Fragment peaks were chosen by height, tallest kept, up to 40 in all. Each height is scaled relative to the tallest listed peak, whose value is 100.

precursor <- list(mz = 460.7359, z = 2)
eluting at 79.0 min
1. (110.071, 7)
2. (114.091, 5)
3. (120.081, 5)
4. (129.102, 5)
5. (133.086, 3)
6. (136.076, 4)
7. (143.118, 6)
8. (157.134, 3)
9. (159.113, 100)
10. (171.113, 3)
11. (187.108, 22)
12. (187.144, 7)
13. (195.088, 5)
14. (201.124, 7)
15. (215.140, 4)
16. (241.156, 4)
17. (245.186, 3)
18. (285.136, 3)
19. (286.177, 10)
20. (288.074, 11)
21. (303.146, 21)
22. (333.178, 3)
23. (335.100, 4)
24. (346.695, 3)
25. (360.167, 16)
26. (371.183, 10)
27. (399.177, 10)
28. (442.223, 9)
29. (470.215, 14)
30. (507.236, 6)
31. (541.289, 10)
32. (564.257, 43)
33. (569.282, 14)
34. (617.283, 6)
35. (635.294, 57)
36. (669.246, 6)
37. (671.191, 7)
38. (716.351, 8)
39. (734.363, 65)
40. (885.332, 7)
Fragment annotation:
| m/z | ion |
|---|---|
| 303.146 | y2 +HF |
| 360.167 | y3 +G |
| 507.236 | y4 +F |
| 564.257 | y5 +G |
| 635.294 | y6 +A |
| 734.363 | y7 +V |
| 187.108 | b2 +SV |
| 286.177 | b3 +V |
| 285.136 | y2-H2O |
| 159.113 | a2 |
| 143.118 | int(VA-CO) |
| 171.113 | int(VA) |
| 195.088 | int(GH) |
| 399.177 | int(GFGH) |
| 110.071 | immonium H |
| 120.081 | immonium F |
Rank 1: SVVAGFGHF
Match confidence: near certain, 99%
Elemental formula: C44H61N11O11
Matched intensity: 71%
Protein match: Cytochrome c oxidase assembly protein COX20, mitochondrial (COX20, Q5RI15)

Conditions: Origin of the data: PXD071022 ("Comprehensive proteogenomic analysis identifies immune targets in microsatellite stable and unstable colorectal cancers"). Species sampled: Homo sapiens. HLA class I immunopeptidomics of primary colorectal tumours was combined with matched RNA-seq. The aim was to find tumour-associated and aberrantly expressed tumour-specific antigens, and to test whether microsatellite-stable tumours are antigen poor compared with microsatellite-unstable ones. Each tumour gave one immunoprecipitation, injected twice. Recorded for this sample: material: primary tumor tissue (large intestine); clinical group: colorectal adenocarcinoma; extract: HLA class I peptides (W6/32 immunoprecipitation). Protease treatment was omitted before the peptides were measured. The spectra were recorded on Orbitrap Ascend.